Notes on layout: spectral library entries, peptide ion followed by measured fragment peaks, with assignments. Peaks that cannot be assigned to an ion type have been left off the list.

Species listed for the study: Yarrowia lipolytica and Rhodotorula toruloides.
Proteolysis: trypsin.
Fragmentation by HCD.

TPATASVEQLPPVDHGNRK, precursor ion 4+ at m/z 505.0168
197.129 : 11 <internal PV> / 240.098 : 37 <internal EQ-H2O>
242.150 : 11 <a3> / 252.134 : 11 <b3-H2O>
258.109 : 26 <internal EQ> / 270.145 : 20 <b3>
306.172 : 19 <y5++> / 340.518 : 106 <y9+++>
341.182 : 21 <internal PATA> / 363.685 : 11 <y6++>
371.192 : 17 <b4> / 409.208 : 58 <internal PPVD>
413.219 : 11 <y7++> / 424.220 : 17 <b5-H2O>
442.229 : 26 <b5> / 452.738 : 13 <y8-H2O++>
461.746 : 190 <y8++> / 474.278 : 17 <y4>
501.267 : 67 <y9-H2O++> / 510.273 : 1000 <y9++>
511.251 : 69 <b6-H2O> / 529.261 : 71 <b6>
566.814 : 108 <y10++> / 600.334 : 11 <a7>
610.319 : 95 <b7-H2O> / 611.336 : 86 <y5>
621.842 : 16 <y11-H2O++> / 622.330 : 67 <y11-NH3++>
628.329 : 64 <b7> / 630.842 : 25 <y11++>
686.357 : 22 <y12-H2O++> / 695.362 : 20 <y12++>
726.362 : 28 <y6> / 739.360 : 19 <b8-H2O>
757.370 : 70 <b8> / 825.430 : 14 <y7>
867.418 : 28 <b9-H2O> / 885.429 : 101 <b9>
922.482 : 73 <y8> / 1019.533 : 49 <y9>
Est. probability: 0.98

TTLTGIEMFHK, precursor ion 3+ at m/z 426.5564
110.071 : 209 <imm(H)> / 120.080 : 397 <imm(F)>
129.102 : 77 <y1-H2O> / 130.086 : 718 <y1-NH3>
131.081 : 41 <internal TG-CO> / 141.066 : 33 <internal TG-H2O>
143.117 : 169 <internal GI-CO> / 147.112 : 166 <y1>
159.076 : 108 <internal TG> / 171.112 : 56 <internal GI>
175.107 : 574 <a2> / 185.092 : 173 <b2-H2O>
187.144 : 1000 <internal TL-CO> / 197.128 : 95 <internal TL-H2O>
203.102 : 323 <b2> / 215.139 : 374 <internal TL>
254.150 : 158 <internal LTG-H2O> / 257.139 : 37 <internal FH-CO>
266.161 : 174 <y2-H2O> / 272.160 : 101 <internal LTG>
281.643 : 45 <y4++> / 284.171 : 415 <y2>
285.134 : 151 <internal FH> / 298.176 : 87 <b3-H2O>
337.160 : 192 <y5-H2O++> / 346.165 : 49 <y5++>
402.706 : 75 <y6++> / 413.227 : 44 <y3-H2O>
416.174 : 101 <internal MFH> / 456.244 : 91 <b5-H2O>
472.735 : 87 <y8-H2O++> / 473.228 : 36 <y8-NH3++>
474.257 : 38 <b5> / 481.742 : 556 <y8++>
529.277 : 84 <y9-H2O++> / 538.283 : 186 <y9++>
544.271 : 42 <y4-H2O> / 545.218 : 93 <internal EMFH>
562.280 : 398 <y4> / 579.800 : 73 <y10-H2O++>
588.806 : 52 <y10++> / 673.311 : 286 <y5-H2O>
691.322 : 766 <y5> / 804.404 : 142 <y6>
843.416 : 82 <y7-H2O> / 844.407 : 31 <y7-NH3>
861.425 : 836 <y7> / 944.461 : 70 <y8-H2O>
962.473 : 625 <y8>
Est. probability: 0.99